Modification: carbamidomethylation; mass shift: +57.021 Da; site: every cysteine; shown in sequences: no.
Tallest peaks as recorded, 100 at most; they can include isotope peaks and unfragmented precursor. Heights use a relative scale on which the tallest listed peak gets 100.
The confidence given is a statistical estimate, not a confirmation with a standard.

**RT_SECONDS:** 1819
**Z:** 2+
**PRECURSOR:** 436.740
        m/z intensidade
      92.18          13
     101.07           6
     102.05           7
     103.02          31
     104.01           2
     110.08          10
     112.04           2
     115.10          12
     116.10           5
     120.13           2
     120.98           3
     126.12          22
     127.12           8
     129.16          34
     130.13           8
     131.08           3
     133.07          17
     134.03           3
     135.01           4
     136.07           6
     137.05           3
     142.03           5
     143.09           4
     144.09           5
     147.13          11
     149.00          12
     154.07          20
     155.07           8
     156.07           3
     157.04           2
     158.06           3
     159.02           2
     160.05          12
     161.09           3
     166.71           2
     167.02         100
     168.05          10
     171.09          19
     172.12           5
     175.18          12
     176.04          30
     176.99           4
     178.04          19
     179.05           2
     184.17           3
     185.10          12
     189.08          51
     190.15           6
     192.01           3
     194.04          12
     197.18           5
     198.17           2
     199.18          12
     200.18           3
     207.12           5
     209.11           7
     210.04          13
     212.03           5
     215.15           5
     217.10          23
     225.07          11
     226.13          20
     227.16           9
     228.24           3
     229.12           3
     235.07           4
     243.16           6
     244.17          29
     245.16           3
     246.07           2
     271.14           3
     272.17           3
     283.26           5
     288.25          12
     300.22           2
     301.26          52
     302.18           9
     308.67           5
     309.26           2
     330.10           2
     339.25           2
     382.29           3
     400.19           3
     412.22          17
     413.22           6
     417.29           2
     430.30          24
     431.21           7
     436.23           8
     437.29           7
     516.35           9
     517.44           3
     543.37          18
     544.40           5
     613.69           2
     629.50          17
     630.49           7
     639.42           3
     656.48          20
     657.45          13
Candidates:
* SEIIEGPK, probability 0.99
PTMs: none
Intensity explained: 30%
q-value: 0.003
Cleavage: one end was not made by the enzyme
Stretches of unproven order: S1-E2
Assignments:
301.26: y3
189.08: a2
129.16: y1-H2O
244.17: y2
430.30: y4
217.10: b2
656.48: y6
543.37: y5
629.50: b6
199.18: b2-H2O
147.13: y1
630.49: b6 isotope
431.21: y4 isotope
283.26: y3-H2O
639.42: y6-NH3

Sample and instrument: The digest was prepared with trypsin. Fragmentation method: HCD. Fragment tolerance: 0.5 m/z.